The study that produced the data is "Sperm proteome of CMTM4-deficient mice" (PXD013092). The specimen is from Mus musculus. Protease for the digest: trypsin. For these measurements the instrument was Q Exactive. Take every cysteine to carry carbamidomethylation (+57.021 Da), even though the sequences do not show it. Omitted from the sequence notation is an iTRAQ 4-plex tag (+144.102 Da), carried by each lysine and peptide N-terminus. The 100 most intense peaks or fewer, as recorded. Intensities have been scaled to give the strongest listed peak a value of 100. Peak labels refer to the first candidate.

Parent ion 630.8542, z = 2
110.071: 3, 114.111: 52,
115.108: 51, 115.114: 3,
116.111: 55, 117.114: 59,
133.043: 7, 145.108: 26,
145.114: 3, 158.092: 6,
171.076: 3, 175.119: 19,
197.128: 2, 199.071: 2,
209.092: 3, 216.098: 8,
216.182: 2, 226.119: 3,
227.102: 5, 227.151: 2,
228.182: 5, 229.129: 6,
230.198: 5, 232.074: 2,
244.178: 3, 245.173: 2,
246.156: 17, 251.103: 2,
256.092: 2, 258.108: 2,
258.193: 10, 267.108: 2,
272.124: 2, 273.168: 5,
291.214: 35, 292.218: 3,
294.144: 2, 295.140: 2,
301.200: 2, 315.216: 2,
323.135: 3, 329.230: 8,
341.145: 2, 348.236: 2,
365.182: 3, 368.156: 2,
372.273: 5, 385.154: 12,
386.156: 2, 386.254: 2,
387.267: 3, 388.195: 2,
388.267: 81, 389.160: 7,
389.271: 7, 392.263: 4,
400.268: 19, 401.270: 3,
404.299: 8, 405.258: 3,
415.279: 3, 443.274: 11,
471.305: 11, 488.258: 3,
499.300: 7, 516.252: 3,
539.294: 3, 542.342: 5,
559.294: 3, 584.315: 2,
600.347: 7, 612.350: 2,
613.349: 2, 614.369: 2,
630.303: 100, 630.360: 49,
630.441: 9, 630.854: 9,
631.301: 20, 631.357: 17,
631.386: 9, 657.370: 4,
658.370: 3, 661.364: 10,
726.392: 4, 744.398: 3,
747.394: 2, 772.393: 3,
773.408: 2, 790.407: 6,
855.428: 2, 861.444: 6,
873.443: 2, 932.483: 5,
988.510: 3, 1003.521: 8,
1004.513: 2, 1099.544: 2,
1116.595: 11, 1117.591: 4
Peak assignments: 291.214 -> y1+, 388.267 -> y2+, 661.364 -> y5+, 790.407 -> y6+, 861.444 -> y7+, 932.483 -> y8+, 1003.521 -> y9+, 258.193 -> b1+, 329.230 -> b2+, 400.268 -> b3+, 471.305 -> b4+, 600.347 -> b5+, 657.370 -> b6+, 744.398 -> b7+, 873.443 -> b8+, 499.300 -> y3-H2O+, 772.393 -> y6-H2O+, 726.392 -> b7-H2O+, 855.428 -> b8-H2O+, 230.198 -> a1+, 372.273 -> a3+, 630.854 -> precursor++, 209.092 -> int. EP-H2O, 227.102 -> int. EP, 258.108 -> int. AEG, 272.124 -> int. AAE, 145.108 -> cleaved tag, 114.111 -> reporter, 115.108 -> reporter, 115.114 -> reporter, 116.111 -> reporter, 117.114 -> reporter, 292.218 -> y1+ isotope, 389.271 -> y2+ isotope, 401.270 -> b3+ isotope
Match: LAAAEGSEPK [almost certain, 99%]
PTMs: only the fixed ones
Calculated monoisotopic mass: 1259.6965 Da
Precursor mass error: -2.1 ppm
Intensity explained: 54%
Backbone bonds with an ion: 9 of 9
Residues whose order the peaks leave open: none